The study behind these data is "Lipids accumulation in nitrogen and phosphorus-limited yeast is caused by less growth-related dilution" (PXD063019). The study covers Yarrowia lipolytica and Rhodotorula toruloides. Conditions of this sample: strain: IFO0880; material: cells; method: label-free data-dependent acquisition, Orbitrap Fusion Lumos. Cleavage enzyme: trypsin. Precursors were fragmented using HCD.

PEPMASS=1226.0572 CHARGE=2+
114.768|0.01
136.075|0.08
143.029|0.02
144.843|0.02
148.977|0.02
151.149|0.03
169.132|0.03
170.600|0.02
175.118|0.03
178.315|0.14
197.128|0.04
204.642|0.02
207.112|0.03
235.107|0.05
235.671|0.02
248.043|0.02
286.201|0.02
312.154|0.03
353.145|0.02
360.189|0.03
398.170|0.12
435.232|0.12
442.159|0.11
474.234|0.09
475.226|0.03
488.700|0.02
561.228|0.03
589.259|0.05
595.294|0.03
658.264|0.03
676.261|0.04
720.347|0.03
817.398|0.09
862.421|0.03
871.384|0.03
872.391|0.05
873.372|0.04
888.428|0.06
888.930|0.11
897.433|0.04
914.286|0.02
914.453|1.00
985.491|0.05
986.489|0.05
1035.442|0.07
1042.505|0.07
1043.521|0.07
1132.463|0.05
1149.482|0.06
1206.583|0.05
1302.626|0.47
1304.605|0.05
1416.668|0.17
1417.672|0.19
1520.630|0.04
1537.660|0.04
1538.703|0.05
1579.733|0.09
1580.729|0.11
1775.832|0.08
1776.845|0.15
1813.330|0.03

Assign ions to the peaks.
y1 +R (175.118), y3 +PY (435.232), y6 +PGM (720.347), y7 +P (817.398), y8 +P (914.453), y9 +A (985.491), y10 +G (1042.505), y12 +PY (1302.626), y13 +N (1416.668), y14 +Y (1579.733), y16 +PV (1775.832), y16++ (888.428), b2 +SF (235.107), b3 +Y (398.170), b4 +Y (561.228), b5 +D (676.261), b8 +PVY (1035.442), b9 +N (1149.482), b13 (1537.660), y8-NH3 (897.433), b9-NH3 (1132.463), b13-NH3 (1520.630), a2 (207.112), internal PV-CO (169.132), internal PV (197.128), internal DPV (312.154), internal PVY (360.189), internal YYD (442.159), internal PVYN (474.234), Imm-Y (136.075), y16++ iso1 (888.930), y9 iso1 (986.489), y13 iso1 (1417.672), y14 iso1 (1580.729), y16 iso1 (1776.845)

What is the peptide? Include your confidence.
SFYYDPVYNPYGAPPPGMPYR
Posterior probability: 0.99

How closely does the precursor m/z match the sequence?
Compared with the calculated m/z (1226.0594), the error amounts to -1.8 ppm.

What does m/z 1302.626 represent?
It is y12 at m/z 1302.626: the last 12 residues (PYGAPPPGMPYR), charge 1+.